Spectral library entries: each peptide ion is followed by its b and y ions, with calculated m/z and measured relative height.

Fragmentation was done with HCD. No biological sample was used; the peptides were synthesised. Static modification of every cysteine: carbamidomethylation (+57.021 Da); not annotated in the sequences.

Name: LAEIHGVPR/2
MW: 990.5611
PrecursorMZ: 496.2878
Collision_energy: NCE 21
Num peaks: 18
185.128 24 b2
272.172 37 y2
283.164 24 y5^2+
314.171 48 b3
339.706 32 y6^2+
371.240 7 y3
404.227 62 y7^2+
427.255 16 b4
428.262 75 y4
439.746 50 y8^2+
564.314 42 b5
565.320 100 y5
621.336 6 b6
678.405 20 y6
720.404 25 b7
807.447 26 y7
817.457 2 b8
878.484 4 y8

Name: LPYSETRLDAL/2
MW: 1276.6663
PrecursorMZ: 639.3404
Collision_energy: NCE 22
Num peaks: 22
132.102 2 y1
203.139 4 y2
211.144 13 b2
374.207 7 b3
431.250 1 y4
461.239 2 b4
480.761 1 b8^2+
534.272 12 y9^2+
538.275 14 b9^2+
573.793 30 b10^2+
582.798 100 y10^2+
587.351 2 y5
590.282 3 b5
688.399 7 y6
817.441 6 y7
847.431 3 b7
904.473 19 y8
960.515 3 b8
1067.537 28 y9
1075.542 4 b9
1146.579 2 b10
1164.589 6 y10

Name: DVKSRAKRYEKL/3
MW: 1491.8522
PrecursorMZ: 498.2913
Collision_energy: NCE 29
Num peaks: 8
132.102 15 y1
215.103 7 b2
260.197 4 y2
454.272 15 y7^2+
575.838 18 y9^2+
617.339 10 b10^2+
639.886 100 y10^2+
681.386 49 b11^2+

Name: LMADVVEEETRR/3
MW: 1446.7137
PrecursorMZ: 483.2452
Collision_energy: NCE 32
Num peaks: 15
175.119 9 y1
245.132 5 b2
281.159 1 y4^2+
345.680 4 y5^2+
410.201 1 y6^2+
432.268 1 y3
459.736 6 y7^2+
509.270 29 y8^2+
566.783 15 y9^2+
602.302 100 y10^2+
637.308 4 b11^2+
667.822 47 y11^2+
690.353 1 y5
819.396 2 y6
918.464 1 y7

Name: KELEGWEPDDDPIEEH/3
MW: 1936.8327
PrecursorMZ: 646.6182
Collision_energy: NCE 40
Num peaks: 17
156.077 100 y1
258.145 12 b2
285.119 33 y2
312.653 18 y5^2+
371.229 14 b3
414.162 36 y3
500.271 11 b4
527.246 16 y4
533.720 10 y9^2+
557.293 13 b5
624.299 66 y5
739.326 8 y6
743.372 24 b6
854.353 8 y7
872.415 13 b7
969.380 10 y8
1066.432 9 y9

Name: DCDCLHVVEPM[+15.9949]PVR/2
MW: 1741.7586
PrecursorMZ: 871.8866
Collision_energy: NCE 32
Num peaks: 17
175.119 44 y1
276.065 52 b2
371.240 25 y3
391.092 37 b3
540.287 15 y9^2+
551.122 32 b4
615.328 54 y5
664.207 19 b5
676.844 7 y11^2+
744.371 24 y6
801.265 100 b6
814.373 8 y13^2+
843.439 58 y7
900.334 59 b7
942.508 41 y8
999.402 30 b8
1079.567 23 y9

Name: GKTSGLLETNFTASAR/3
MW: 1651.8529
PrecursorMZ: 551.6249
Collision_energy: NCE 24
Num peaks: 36
175.119 12 y1
186.124 11 b2
246.156 3 y2
253.140 7 y5^2+
287.171 2 b3
326.674 10 y6^2+
329.200 5 b7^2+
333.188 24 y3
374.203 4 b4
383.696 5 y7^2+
393.721 4 b8^2+
404.225 78 y4
431.225 3 b5
434.220 14 y8^2+
444.245 8 b9^2+
498.741 5 y9^2+
501.267 7 b10^2+
505.273 100 y5
544.309 32 b6
555.283 8 y10^2+
574.801 14 b11^2+
611.825 4 y11^2+
625.325 12 b12^2+
640.336 6 y12^2+
652.341 51 y6
657.393 23 b7
704.359 4 b14^2+
734.376 33 y14^2+
739.878 3 b15^2+
766.384 24 y7
786.436 20 b8
867.432 14 y8
887.483 10 b9
996.474 4 y9
1001.526 14 b10
1148.595 3 b11

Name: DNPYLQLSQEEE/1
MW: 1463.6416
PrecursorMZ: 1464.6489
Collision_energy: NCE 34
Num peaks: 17
148.060 5 y1
230.077 38 b2
277.103 3 y2
327.130 45 b3
406.146 6 y3
490.193 100 b4
534.204 7 y4
603.277 60 b5
621.236 6 y5
731.336 41 b6
734.320 6 y6
844.420 38 b7
862.379 5 y7
931.452 8 b8
975.463 2 y8
1188.553 2 b10
1235.579 6 y10

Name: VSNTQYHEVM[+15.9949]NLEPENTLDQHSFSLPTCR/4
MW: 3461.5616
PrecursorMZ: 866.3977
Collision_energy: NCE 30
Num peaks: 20
175.119 6 y1
187.108 4 b2
533.250 35 y4
603.266 7 b10^2+
634.632 16 y16^3+
660.288 21 b11^2+
674.309 4 y11^2+
716.830 19 b12^2+
733.366 6 y6
802.367 6 y20^3+
835.390 5 y21^3+
838.396 15 y14^2+
880.435 6 y7
951.444 100 y16^2+
959.422 6 b8
967.467 16 y8
1015.965 15 y17^2+
1058.486 5 b18^2+
1058.490 5 b9
1104.526 6 y9

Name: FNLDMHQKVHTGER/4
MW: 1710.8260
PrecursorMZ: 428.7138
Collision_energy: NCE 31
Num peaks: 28
175.119 31 y1
231.619 3 y4^2+
262.119 39 b2
300.148 45 y5^2+
304.162 4 y2
349.683 9 y6^2+
361.183 42 y3
364.528 50 y9^3+
375.203 1 b3
408.208 69 y10^3+
413.730 16 y7^2+
446.551 55 y11^3+
451.224 2 b11^3+
462.231 100 y4
477.759 23 y8^2+
484.246 72 y12^3+
490.230 4 b4
522.260 37 y13^3+
546.289 87 y9^2+
599.290 74 y5
611.809 43 y10^2+
669.323 80 y11^2+
698.358 33 y6
704.843 1 b12^2+
725.865 10 y12^2+
826.453 24 y7
954.512 18 y8
1091.570 2 y9